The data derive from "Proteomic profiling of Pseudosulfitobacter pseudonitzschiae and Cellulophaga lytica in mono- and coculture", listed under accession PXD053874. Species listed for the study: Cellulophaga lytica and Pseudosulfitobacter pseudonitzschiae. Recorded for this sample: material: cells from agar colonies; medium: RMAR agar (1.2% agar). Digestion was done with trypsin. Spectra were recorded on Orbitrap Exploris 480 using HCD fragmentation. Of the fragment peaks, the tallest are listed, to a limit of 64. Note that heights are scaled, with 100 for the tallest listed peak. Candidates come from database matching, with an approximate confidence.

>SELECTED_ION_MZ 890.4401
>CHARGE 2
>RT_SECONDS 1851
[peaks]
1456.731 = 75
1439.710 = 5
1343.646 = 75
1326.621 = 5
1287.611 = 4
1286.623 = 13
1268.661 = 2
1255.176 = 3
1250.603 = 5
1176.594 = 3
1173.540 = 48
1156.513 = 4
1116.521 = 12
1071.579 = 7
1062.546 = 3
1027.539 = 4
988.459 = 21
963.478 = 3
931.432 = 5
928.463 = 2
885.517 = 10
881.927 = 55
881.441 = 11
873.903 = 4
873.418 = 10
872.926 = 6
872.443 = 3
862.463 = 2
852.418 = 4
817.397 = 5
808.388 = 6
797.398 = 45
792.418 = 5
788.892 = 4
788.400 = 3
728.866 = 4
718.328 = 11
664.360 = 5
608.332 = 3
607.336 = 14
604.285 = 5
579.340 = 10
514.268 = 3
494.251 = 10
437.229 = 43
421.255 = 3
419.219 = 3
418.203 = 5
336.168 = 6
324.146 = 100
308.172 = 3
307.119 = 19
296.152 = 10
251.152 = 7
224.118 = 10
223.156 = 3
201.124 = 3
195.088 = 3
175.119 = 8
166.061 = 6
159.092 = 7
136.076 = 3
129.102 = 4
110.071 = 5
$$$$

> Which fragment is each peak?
{"175.119": "y1 +R", "418.203": "y3 +NE", "604.285": "y4 +W", "718.328": "y5 +N", "817.397": "y6 +V", "931.432": "y7 +N", "988.459": "y8 +G", "1116.521": "y9 +Q", "1173.540": "y10 +G", "1286.623": "y11 +L", "1343.646": "y12 +G", "1456.731": "y13 +L", "728.866": "y13 2+", "797.398": "y14 2+ +H", "324.146": "b2 +WH", "437.229": "b3 +L", "494.251": "b4 +G", "607.336": "b5 +L", "664.360": "b6 +G", "792.418": "b7 +Q", "963.478": "b9 +GN", "1062.546": "b10 +V", "1176.594": "b11 +N", "1156.513": "y10-NH3", "1326.621": "y12-NH3", "1439.710": "y13-NH3", "788.400": "y14-H2O 2+", "788.892": "y14-NH3 2+", "419.219": "b3-H2O", "296.152": "a2", "579.340": "a5", "881.441": "precursor-H2O 2+", "881.927": "precursor-NH3 2+", "223.156": "int HL-CO", "251.152": "int HL", "308.172": "int HLG", "421.255": "int HLGL", "110.071": "Imm-H", "159.092": "Imm-W"}

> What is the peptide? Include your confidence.
1. WHLGLGQGNVNWNER [high, 99%]